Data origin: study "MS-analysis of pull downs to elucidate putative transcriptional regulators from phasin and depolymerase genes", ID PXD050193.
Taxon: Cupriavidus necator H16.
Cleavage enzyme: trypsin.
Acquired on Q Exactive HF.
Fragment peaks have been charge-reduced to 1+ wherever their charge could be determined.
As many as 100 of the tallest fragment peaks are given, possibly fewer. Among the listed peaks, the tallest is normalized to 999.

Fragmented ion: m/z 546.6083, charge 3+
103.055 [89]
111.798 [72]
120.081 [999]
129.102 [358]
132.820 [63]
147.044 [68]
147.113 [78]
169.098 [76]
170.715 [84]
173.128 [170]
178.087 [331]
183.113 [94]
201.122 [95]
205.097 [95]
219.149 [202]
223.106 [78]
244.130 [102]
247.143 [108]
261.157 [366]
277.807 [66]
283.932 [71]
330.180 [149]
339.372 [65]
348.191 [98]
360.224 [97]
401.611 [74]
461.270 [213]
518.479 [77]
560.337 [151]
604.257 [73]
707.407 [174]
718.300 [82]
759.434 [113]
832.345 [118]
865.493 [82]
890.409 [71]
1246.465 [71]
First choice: APAC(+57.02)GFNNVFVTVNK
Confidence: confident
Other candidates: -
Modifications: carbamidomethylation on C4
Elemental formula: C73H112N20O21S
Monoisotopic mass: 1636.8032 Da
Precursor error: -0.1 ppm
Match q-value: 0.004
Specificity: one end was not made by the enzyme
Peaks accounted for: imm. F (120.081), y2 (261.157), y1-H2O (129.102), y4 (461.270), int(VF-CO) (219.149), y6 (707.407), int(VT-CO) (173.128), y5 (560.337), int(FVT-H2O) (330.180), b8 (832.345), int(VF) (247.143), y2-NH3 (244.130), int(FVT) (348.191), y3 (360.224), int(GF) (205.097), int(VT) (201.122), int(VT-H2O) (183.113), b7 (718.300), y1 (147.113), b2 (169.098), b6 (604.257)